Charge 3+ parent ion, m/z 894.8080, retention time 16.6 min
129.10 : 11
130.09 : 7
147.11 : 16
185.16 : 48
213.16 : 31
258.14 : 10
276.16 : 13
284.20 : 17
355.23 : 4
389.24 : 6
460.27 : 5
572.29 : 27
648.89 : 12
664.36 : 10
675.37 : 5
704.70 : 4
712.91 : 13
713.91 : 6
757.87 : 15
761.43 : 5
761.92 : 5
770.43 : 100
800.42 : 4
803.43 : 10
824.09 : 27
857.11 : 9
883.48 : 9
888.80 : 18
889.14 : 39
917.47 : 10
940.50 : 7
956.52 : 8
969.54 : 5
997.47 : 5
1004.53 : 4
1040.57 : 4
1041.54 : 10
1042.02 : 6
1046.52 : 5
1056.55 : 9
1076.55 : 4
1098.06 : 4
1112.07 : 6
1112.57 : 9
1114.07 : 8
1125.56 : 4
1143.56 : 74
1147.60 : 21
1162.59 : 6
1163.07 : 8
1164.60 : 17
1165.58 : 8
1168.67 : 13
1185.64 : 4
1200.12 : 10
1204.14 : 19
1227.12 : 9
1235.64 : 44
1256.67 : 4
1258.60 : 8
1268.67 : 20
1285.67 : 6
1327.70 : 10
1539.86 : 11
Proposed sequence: LVAATDAERLKKQDPENGAGSAALEK
Assignment confidence: 99%
Other possibilities: none
PTMs: none
Mass error: +1.4 ppm
Explained intensity: 89%
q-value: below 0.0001
Peaks accounted for:
mz,ion
147.11,y1
276.16,y2
389.24,y3
460.27,y4
675.37,y7
803.43,y9
917.47,y10
1046.52,y11
1143.56,y12
572.29,y12 2+
1258.60,y13
757.87,y15 2+
956.52,y18 2+
1056.55,y20 2+
1114.07,y21 2+
1164.60,y22 2+
1200.12,y23 2+
1235.64,y24 2+
824.09,y24 3+
857.11,y25 3+
213.16,b2
284.20,b3
355.23,b4
1040.57,b10
1168.67,b11
648.89,b12 2+
712.91,b13 2+
1539.86,b14
770.43,b14 2+
883.48,b16 2+
940.50,b17 2+
1004.53,b19 2+
1076.55,b21 2+
1112.07,b22 2+
1147.60,b23 2+
1204.14,b24 2+
1268.67,b25 2+
129.10,y1-H2O
130.09,y1-NH3
258.14,y2-H2O
1125.56,y12-H2O
1227.12,y24-NH3 2+
761.43,b14-H2O 2+
761.92,b14-NH3 2+
185.16,a2
888.80,parent-H2O 3+
889.14,parent-NH3 3+
1112.57,b22 2+ 13C

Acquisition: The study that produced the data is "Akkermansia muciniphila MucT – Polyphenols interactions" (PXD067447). The sample was prepared from Akkermansia muciniphila ATCC BAA-835. Experimental condition: strain: MucT (ATCC BAA-835); material: cells; medium: basal medium; treatment: vehicle control; time: 12 h. Digestion of the proteins employed trypsin. The measurements used Orbitrap Exploris 480 as the mass spectrometer and HCD for fragmentation.